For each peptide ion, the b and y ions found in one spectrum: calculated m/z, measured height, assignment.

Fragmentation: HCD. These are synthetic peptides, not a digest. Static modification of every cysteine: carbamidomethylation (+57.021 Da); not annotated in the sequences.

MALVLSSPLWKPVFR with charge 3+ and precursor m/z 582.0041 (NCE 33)
175.119 10 y1
203.085 100 b2
259.658 1 y4^2
316.169 69 b3
322.187 2 y2
323.705 1 y5^2
415.237 9 b4
416.745 6 y6^2
421.256 1 y3
473.287 6 y7^2
518.309 81 y4
521.813 99 y8^2
565.329 44 y9^2
608.846 55 y10^2
646.404 48 y5
665.388 97 y11^2
714.922 42 y12^2
771.464 15 y13^2
806.982 8 y14^2
832.483 59 y6
945.567 13 y7
1042.620 63 y8
1129.652 15 y9
1216.684 31 y10
1329.768 9 y11

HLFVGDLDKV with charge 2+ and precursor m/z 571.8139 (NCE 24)
118.086 5 y1
246.181 19 y2
251.150 77 b2
398.219 13 b3
474.292 10 y4
497.287 18 b4
513.274 8 b9^2
554.309 8 b5
646.341 15 y6
669.336 22 b6
745.409 18 y7
782.420 21 b7
892.477 100 y8
897.446 66 b8
1005.562 28 y9

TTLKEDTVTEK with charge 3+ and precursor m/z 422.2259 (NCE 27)
147.113 30 y1
189.105 2 y3^2
203.103 43 b2
238.639 4 y4^2
276.155 14 y2
289.163 2 y5^2
344.679 2 b6^2
346.677 1 y6^2
377.203 89 y3
395.203 3 b7^2
444.282 1 b4
475.245 79 y8^2
476.271 33 y4
531.787 100 y9^2
577.319 21 y5
582.311 79 y10^2
688.351 12 b6
692.346 18 y6
789.399 17 b7
821.389 69 y7
888.467 2 b8
949.484 19 y8
1062.568 1 y9

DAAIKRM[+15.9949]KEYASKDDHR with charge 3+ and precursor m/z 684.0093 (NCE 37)
175.119 23 y1
187.071 18 b2
258.108 21 b3
312.178 100 y2
427.205 8 y3
542.232 11 y4
647.335 5 b11^2
757.359 15 y6
828.396 11 y7
869.925 14 b15^2
991.459 7 y8

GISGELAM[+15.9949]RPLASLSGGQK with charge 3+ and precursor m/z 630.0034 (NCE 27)
147.113 3 y1
171.113 18 b2
258.145 7 b3
389.214 1 y4
444.209 3 b5
476.246 2 y5
557.322 6 y11^2
630.840 19 y12^2
666.359 30 y13^2
676.362 4 y7
722.901 28 y14^2
747.400 2 y8
787.422 10 y15^2
807.419 2 b17^2
815.933 30 y16^2
859.449 100 y17^2
957.536 3 y10

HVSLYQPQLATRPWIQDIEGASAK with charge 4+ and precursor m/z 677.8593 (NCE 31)
147.113 14 y1
218.150 13 y2
237.135 43 b2
300.661 10 b5^2
305.182 20 y3
324.167 12 b3
338.187 1 y7^2
364.690 8 b6^2
376.219 5 y4
413.216 3 b7^2
433.241 25 y5
437.251 64 b4
459.730 1 y9^2
477.246 3 b8^2
516.272 1 y10^2
533.788 3 b9^2
548.290 1 y15^3
562.283 19 y6
569.306 1 b10^2
600.314 72 b5
657.838 3 y12^2
661.022 42 y18^3
675.367 17 y7
697.881 1 b12^2
728.373 79 b6
735.889 4 y13^2
759.399 2 b19^3
778.406 2 b20^3
786.412 22 y14^2
790.394 14 y8
821.931 79 y15^2
839.447 5 b14^2
878.473 100 y16^2
895.989 2 b15^2
918.453 9 y9
942.502 25 y17^2
953.484 9 b8
991.029 66 y18^2
1017.531 2 b17^2
1031.537 2 y10
1066.568 1 b9
1314.669 5 y12
1677.886 2 b14

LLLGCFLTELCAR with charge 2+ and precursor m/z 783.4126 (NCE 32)
175.119 7 y1
227.175 70 b2
246.156 5 y2
340.259 5 b3
397.281 4 b4
406.187 13 y3
519.271 20 y4
557.312 2 b5
585.276 4 y9^2
648.313 23 y5
670.328 4 y11^2
704.380 5 b6
726.871 1 y12^2
749.361 73 y6
817.464 1 b7
862.445 53 y7
1009.514 55 y8
1169.544 29 y9
1226.566 100 y10
1339.650 49 y11
1452.734 2 y12

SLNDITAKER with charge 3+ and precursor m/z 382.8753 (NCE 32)
175.119 32 y1
201.123 22 b2
252.150 2 y4^2
302.674 12 y5^2
304.162 10 y2
359.216 10 y6^2
416.730 7 y7^2
432.257 14 y3
473.751 15 y8^2
503.294 39 y4
604.341 100 y5
717.425 27 y6
832.452 10 y7

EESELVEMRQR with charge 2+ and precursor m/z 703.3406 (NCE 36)
175.119 68 y1
259.092 37 b2
303.178 27 y2
346.124 16 b3
360.185 8 y5^2
409.719 11 y6^2
459.279 7 y3
466.261 63 y7^2
475.167 23 b4
530.782 8 y8^2
574.298 100 y9^2
588.251 8 b5
590.319 32 y4
638.819 38 y10^2
719.362 25 y5
816.362 3 b7
818.430 22 y6
931.514 13 y7
1103.504 10 b9
1147.589 8 y9
1231.562 11 b10

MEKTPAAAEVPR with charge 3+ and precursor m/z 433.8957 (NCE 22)
136.589 3 y2^2
175.119 6 y1
186.124 2 y3^2
250.645 3 y4^2
261.090 13 b2
272.172 45 y2
286.164 27 y5^2
294.147 9 b5^2
321.682 11 y6^2
329.665 20 b6^2
365.184 36 b7^2
371.240 58 y3
389.185 3 b3
400.702 25 b8^2
405.727 7 y8^2
456.251 3 y9^2
465.223 17 b9^2
490.233 7 b4
500.283 100 y4
514.758 2 b10^2
520.298 27 y10^2
563.284 2 b11^2
571.320 75 y5
584.820 34 y11^2
587.286 3 b5
642.357 41 y6
658.323 21 b6
713.394 4 y7
729.360 26 b7
800.397 8 b8
810.447 10 y8
911.495 3 y9
929.440 6 b9

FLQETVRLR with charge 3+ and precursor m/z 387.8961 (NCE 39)
175.119 100 y1
288.203 23 y2
322.714 20 y5^2
387.235 16 y6^2
451.264 71 y7^2
507.806 47 y8^2
644.420 10 y5
773.463 11 y6

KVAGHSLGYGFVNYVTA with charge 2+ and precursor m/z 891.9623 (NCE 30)
191.103 23 y2
228.171 2 b2
290.171 5 y3
299.208 3 b3
356.229 1 b4
453.234 1 y4
457.248 1 b9^2
485.759 7 b10^2
493.288 11 b5
559.293 36 b11^2
567.277 2 y5
580.320 5 b6
608.827 36 b12^2
665.849 100 b13^2
666.346 41 y6
693.404 11 b7
747.380 77 b14^2
750.426 6 b8
796.915 17 b15^2
847.438 6 b16^2
913.489 11 b9
970.510 8 b10
1117.579 16 b11
1216.647 17 b12
1330.690 11 b13
1493.754 2 b14

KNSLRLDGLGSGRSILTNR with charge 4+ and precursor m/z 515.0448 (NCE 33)
175.119 11 y1
243.145 1 b2
287.175 1 y7^3
289.162 1 y2
300.185 1 b5^2
390.210 2 y3
400.223 1 b12^3
414.240 4 b7^2
430.259 1 y7^2
442.751 1 b8^2
452.257 1 b13^3
458.770 1 y8^2
499.293 1 b9^2
502.286 2 y9^2
503.294 8 y4
527.804 1 b10^2
530.797 12 y10^2
538.973 1 y15^3
556.657 1 b16^3
571.320 1 b11^2
576.667 4 y16^3
587.339 3 y11^2
590.339 1 b17^3
605.678 32 y17^3
615.849 15 y12^2
628.353 1 b18^3
643.692 100 y18^3
673.363 3 y13^2
703.410 2 y6
729.905 2 y14^2

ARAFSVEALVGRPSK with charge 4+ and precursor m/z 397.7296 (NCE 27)
147.113 5 y1
228.146 4 b2
234.145 1 y2
252.829 2 y7^3
267.145 5 b5^2
272.664 23 y5^2
276.508 1 y8^3
299.183 5 b3
316.679 2 b6^2
322.198 44 y6^2
331.198 8 y3
352.545 1 y10^3
378.740 36 y7^2
381.201 1 b7^2
414.259 48 y8^2
416.719 1 b8^2
446.251 19 b4
478.780 55 y9^2
487.299 2 y4
506.291 4 y14^3
528.314 8 y10^2
533.283 100 b5
544.320 91 y5
571.830 2 y11^2
632.352 38 b6
643.389 76 y6
756.473 19 y7
761.394 10 b7
827.510 5 y8
832.431 4 b8
945.515 1 b9
956.552 1 y9